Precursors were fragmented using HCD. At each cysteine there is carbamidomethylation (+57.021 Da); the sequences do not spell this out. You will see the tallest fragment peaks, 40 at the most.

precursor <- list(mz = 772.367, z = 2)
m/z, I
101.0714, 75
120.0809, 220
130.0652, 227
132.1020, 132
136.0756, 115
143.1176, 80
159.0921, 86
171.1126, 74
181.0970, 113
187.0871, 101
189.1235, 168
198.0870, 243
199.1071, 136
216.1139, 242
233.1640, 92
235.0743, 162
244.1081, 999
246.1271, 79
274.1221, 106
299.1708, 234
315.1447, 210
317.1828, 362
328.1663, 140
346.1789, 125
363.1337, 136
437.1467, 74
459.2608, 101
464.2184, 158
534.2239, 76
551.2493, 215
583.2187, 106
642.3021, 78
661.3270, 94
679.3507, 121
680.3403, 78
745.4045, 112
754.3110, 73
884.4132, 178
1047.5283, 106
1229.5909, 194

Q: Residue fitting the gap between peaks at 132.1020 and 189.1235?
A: The residue matching the gap of 57.0215 is glycine (G), residue mass 57.0215.

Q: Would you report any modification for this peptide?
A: Yes, it has oxidation on M11.

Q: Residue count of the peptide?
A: The peptide is 14 residues long.

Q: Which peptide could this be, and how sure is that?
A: GWAPTFLGYSM[Oxidation]QGL [very strong, 99%]

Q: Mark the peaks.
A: [(244.1081, "b2"), (317.1828, "y3"), (216.1139, "a2"), (299.1708, "y3-H2O"), (120.0809, "Imm-F"), (551.2493, "y5"), (315.1447, "b3"), (1229.5909, "y11"), (884.4132, "y8"), (189.1235, "y2"), (235.0743, "SM[Oxidation] internal"), (464.2184, "y4"), (328.1663, "PTF-H2O internal"), (199.1071, "PT internal"), (363.1337, "SM[Oxidation]Q internal"), (132.1020, "y1"), (346.1789, "PTF internal"), (136.0756, "Imm-Y"), (181.0970, "PT-H2O internal"), (459.2608, "PTFL internal"), (159.0921, "Imm-W"), (642.3021, "b6-H2O"), (534.2239, "y5-NH3"), (101.0714, "Imm-Q"), (171.1126, "y2-H2O"), (754.3110, "y7-NH3")]

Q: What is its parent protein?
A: Solute carrier family 25 member 3 (SLC25A3, Q00325), residues 122 to 135.

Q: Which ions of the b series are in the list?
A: b2 and b3.

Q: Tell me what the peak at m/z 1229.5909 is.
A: The signal at m/z 1229.5909 is annotated y11: the last 11 residues (PTFLGYSMQGL), charge 1+.

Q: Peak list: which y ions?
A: y1, y2, y3, y4, y5, y8 and y11.